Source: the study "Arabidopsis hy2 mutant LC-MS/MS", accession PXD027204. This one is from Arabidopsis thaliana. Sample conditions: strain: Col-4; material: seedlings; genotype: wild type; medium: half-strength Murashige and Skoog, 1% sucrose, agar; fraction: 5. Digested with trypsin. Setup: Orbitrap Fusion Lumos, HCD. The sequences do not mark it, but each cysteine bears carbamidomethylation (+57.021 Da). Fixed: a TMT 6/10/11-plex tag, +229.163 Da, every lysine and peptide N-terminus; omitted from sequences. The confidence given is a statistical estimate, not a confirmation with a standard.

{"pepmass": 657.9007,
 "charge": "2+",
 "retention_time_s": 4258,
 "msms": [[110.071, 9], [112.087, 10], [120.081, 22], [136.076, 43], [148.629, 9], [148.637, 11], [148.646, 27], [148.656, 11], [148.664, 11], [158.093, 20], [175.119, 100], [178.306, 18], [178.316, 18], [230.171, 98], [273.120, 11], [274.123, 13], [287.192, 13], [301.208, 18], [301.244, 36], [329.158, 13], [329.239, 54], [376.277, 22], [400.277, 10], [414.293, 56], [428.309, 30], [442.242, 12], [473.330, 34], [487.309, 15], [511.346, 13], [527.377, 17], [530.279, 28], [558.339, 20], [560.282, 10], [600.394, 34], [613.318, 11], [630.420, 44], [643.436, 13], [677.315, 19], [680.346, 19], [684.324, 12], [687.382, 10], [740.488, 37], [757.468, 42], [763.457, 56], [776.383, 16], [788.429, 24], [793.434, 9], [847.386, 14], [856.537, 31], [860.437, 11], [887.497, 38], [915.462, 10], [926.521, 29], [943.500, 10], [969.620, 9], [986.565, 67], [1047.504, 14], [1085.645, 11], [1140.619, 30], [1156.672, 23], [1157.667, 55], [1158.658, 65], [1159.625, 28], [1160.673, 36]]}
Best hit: VVVTEVLGGGR - confident
Modified residues: only the fixed ones
Formula: C55[13C]4H104N15[15N]O17
Monoisotopic mass: 1313.7870 Da
Mass error: -0.1 ppm
Matched intensity: 38%
Backbone bonds with an ion: 8 of 10
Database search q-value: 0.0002
Order not shown by the fragments: none
Identified fragments: 175.119 = y1, 558.339 = y6, 687.382 = y7, 788.429 = y8, 887.497 = y9, 986.565 = y10, 329.239 = b1, 428.309 = b2, 527.377 = b3, 757.468 = b5, 856.537 = b6, 969.620 = b7, 158.093 = y1-NH3, 329.158 = y4-NH3, 442.242 = y5-NH3, 301.244 = a1, 112.087 = imm(R-NH3), 230.171 = whole tag
Probable second peptide in the scan: GLSLYYVDR/2 at m/z 657.87, with 400.277 = b2, 487.309 = b3, 600.394 = b4, 763.457 = b5, 915.462 = y7, 926.521 = b6, 1140.619 = b8